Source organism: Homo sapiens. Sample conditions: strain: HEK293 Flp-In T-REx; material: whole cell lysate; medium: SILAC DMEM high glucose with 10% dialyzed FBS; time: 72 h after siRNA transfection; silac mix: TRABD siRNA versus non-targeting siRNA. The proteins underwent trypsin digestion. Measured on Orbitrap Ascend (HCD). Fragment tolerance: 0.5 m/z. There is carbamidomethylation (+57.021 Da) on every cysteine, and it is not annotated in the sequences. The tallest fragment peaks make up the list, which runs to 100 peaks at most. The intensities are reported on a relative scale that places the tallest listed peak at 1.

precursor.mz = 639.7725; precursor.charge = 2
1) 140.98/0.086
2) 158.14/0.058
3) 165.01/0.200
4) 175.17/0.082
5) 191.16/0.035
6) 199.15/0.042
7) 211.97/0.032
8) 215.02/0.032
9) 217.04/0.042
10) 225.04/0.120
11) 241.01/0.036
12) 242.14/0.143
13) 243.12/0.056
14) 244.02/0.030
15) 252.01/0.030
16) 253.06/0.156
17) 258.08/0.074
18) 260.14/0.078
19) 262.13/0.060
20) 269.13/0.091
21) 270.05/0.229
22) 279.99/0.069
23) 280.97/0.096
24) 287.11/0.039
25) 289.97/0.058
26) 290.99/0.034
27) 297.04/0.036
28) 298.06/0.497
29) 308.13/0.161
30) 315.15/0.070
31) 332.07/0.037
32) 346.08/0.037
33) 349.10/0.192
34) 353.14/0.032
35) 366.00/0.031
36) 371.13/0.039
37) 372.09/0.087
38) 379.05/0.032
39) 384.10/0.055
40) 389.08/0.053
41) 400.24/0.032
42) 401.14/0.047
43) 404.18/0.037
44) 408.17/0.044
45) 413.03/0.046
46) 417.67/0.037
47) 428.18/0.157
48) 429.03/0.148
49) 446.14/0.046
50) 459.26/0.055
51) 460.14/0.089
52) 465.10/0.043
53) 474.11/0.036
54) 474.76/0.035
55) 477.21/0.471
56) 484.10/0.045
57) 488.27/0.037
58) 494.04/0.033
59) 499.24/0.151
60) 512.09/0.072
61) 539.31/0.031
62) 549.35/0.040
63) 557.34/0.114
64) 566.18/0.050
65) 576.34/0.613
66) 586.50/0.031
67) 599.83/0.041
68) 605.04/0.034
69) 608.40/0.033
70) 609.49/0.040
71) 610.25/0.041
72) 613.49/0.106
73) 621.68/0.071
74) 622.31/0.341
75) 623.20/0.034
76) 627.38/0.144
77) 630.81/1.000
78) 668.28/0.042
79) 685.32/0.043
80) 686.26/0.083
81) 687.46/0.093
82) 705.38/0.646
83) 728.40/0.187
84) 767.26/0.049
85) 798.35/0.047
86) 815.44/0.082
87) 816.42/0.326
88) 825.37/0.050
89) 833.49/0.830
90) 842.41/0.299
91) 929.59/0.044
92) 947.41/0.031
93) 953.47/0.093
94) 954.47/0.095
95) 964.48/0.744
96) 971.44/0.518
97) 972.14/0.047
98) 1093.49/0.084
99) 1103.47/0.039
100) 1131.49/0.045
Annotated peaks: 242.14 y2+; 371.13 y3+; 428.18 y4+; 499.24 y5+; 627.38 y6+; 728.40 y7+; 842.41 y8+; 971.44 y9+; 1131.49 y10+; 308.13 b2+; 225.04 y2-NH3+; 353.14 y3-H2O+; 610.25 y6-NH3+; 825.37 y8-NH3+; 953.47 y9-H2O+; 954.47 y9-NH3+; 477.21 y9-H2O++; 557.34 y10-H2O++; 630.81 parent-H2O++
Proposed sequence: FCENTQAGEGR[Label:13C(6)15N(4)]
Estimated confidence: 99%
Modified residues: a heavy SILAC label on R11; Molecular formula: C44[13C]6H77N13[15N]4O20S; Monoisotopic mass: 1277.5334 Da; Mass error: -2.3 ppm; Intensity explained: 31%; Backbone bonds with an ion: 9 of 10; Source protein: Golgi apparatus protein 1 (GLG1, Q92896); Residues: 323-333; Organism: Homo sapiens; Order taken from the database: G10-R11